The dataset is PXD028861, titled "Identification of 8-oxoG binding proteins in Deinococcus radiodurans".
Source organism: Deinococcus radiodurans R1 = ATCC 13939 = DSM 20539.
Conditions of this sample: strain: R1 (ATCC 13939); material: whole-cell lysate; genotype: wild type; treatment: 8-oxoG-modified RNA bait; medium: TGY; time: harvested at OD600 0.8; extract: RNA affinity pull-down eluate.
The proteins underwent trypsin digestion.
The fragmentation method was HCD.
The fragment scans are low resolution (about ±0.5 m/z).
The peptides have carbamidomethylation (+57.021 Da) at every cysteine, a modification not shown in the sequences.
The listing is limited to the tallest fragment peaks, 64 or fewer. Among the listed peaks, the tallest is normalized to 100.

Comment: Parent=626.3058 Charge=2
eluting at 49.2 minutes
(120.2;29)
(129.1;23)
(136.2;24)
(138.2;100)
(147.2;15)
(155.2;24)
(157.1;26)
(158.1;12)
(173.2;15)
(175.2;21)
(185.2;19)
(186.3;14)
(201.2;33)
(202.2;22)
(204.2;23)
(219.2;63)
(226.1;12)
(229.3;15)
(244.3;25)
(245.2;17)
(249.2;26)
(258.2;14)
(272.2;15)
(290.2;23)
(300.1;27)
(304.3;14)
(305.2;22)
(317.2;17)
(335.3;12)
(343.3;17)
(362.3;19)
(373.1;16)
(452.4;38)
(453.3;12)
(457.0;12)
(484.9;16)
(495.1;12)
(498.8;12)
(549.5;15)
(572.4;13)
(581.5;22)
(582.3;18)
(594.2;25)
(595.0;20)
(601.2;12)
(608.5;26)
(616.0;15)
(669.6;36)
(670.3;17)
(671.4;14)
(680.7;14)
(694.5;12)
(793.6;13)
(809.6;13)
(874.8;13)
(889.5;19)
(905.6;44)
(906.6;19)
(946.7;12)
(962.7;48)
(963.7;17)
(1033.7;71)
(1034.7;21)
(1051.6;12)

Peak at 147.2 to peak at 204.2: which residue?
The gap equals 57.0 and corresponds to glycine (G), which has a residue mass of 57.0.

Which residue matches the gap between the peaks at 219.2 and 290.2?
It works out to 71.0, which fits alanine (A) (residue mass 71.0).

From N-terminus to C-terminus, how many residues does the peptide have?
Number of residues: 12.

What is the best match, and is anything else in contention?
* AM(ox)AGPNIEFTGK [very high, 99%]

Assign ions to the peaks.
y1 147.2, y2 204.2, y3 305.2, y4 452.4, y5 581.5, y6 694.5, y8 905.6, y9 962.7, y10 1033.7, b2 219.2, b3 290.2, y1-H2O 129.1, b2-H2O 201.2, b3-H2O 272.2, immonium F 120.2, y4 isotope 453.3, y8 isotope 906.6, y9 isotope 963.7, y10 isotope 1034.7

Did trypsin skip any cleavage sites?
There are none.